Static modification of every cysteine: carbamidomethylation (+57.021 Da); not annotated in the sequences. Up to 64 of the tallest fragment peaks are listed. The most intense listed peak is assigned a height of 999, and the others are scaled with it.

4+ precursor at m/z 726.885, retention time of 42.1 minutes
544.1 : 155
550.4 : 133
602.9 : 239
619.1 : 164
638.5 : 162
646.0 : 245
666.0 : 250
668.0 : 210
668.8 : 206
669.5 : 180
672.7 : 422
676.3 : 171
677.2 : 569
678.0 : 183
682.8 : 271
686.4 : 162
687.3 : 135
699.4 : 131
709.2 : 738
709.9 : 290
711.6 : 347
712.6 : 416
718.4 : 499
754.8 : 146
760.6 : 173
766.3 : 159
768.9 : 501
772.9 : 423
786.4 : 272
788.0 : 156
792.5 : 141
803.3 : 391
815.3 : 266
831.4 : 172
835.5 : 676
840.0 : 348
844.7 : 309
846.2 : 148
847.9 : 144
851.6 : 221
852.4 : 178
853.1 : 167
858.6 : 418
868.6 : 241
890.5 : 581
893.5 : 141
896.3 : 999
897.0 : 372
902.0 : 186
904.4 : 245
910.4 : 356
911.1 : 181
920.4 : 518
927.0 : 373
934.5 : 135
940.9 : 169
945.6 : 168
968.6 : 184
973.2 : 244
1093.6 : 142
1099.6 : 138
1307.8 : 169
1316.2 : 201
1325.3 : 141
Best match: none found
Observed mass: 2903.511 Da

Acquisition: For digestion, trypsin was used. Mass spectrometer: LTQ Orbitrap Elite. Fragmentation method: CID. Fragment m/z values are accurate only to about 0.5.